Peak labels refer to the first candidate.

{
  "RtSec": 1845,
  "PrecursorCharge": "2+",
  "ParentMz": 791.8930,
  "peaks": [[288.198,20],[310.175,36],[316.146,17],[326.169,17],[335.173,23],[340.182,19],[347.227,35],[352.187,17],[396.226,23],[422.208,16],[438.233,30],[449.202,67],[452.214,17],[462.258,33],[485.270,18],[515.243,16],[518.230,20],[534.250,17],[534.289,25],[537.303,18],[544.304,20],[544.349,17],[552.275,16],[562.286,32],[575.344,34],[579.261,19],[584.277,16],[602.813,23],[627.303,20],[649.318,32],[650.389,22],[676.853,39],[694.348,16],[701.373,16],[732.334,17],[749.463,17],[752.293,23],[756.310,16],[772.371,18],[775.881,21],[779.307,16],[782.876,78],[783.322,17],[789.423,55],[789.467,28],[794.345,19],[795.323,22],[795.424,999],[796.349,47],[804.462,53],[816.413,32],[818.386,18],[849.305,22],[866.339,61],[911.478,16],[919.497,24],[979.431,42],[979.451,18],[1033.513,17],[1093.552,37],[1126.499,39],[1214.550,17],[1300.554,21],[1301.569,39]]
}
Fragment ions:
310.175 → y2
438.233 → y3
537.303 → y4
602.813 → y10-NH3 2+
650.389 → y5
676.853 → y11 2+
749.463 → y6
782.876 → parent-H2O 2+
1093.552 → y9
Best match: ETMKDNDVLVQYK, 90%
Mods: none
Molecular formula: C68H111N17O24S
Theoretical neutral mass: 1581.7709 Da
Precursor mass error: +0.4 ppm
Bond coverage: 7 of 12
Measured neutral mass: 1581.771 Da
Residues the ladder does not order: E1-T2, M3-K4, D5-D7, Y12-K13

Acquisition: The sample derives from Arabidopsis thaliana. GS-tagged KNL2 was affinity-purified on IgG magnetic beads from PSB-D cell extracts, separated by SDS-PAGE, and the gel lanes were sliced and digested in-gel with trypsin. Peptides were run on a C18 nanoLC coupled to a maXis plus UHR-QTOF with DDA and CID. Experimental condition: extract: IgG bead affinity purification, in-gel tryptic digest. The protein sample was treated with trypsin for digestion. Acquisition instrument: maXis.